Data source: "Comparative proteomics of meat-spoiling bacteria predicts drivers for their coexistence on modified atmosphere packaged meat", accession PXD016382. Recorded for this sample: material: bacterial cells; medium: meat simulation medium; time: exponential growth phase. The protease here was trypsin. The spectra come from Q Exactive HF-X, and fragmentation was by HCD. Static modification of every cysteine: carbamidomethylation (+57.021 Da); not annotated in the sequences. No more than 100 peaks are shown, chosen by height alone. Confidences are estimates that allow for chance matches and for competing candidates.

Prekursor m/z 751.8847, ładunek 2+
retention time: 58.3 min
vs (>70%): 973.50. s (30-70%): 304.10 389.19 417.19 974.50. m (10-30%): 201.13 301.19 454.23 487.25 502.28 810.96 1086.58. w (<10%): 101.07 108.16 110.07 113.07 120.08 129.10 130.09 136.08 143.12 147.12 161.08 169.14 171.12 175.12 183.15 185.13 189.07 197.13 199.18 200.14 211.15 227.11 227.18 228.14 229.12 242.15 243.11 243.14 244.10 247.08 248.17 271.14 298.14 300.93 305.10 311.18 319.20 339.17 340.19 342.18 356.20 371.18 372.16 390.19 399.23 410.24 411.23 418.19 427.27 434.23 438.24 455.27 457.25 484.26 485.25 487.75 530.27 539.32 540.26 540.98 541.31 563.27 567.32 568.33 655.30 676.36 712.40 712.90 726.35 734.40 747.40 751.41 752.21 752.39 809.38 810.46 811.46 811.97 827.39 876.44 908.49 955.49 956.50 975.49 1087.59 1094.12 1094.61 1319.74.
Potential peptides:
1) GMDIIPEAIEDATK - secure, 99%
Modified residues: none | Molecular formula: C64H107N15O24S | Intensity explained: 68% | Backbone bonds with an ion: 12 of 13 | Organism: Carnobacterium maltaromaticum | Precursor neutral mass: 1501.755 Da
Ions assigned:
mz,ion
973.50,y9
304.10,b3
417.19,b4
974.50,y9 13C
389.19,a4
1086.58,y10
201.13,DI-CO internal
487.25,y9²⁺
301.19,y3-H2O
502.28,a5
747.40,y7
530.27,b5
189.07,b2
129.10,y1-H2O
655.30,PEAIED internal
563.27,y5
229.12,DI internal
434.23,y4
340.19,IPE internal
955.49,y9-H2O
211.15,IP internal
161.08,a2
305.10,b3 13C
418.19,b4 13C
147.12,y1
298.14,PEA internal
199.18,II-CO internal
183.15,IP-CO internal
390.19,a4 13C
411.23,IPEA internal
487.75,y9²⁺ 13C
876.44,y8
227.11,PE internal
975.49,y9 13C2
676.36,y6
227.18,II internal
319.20,y3
185.13,AI internal
243.14,IE internal
130.09,y1-NH3
247.08,MD internal
248.17,y2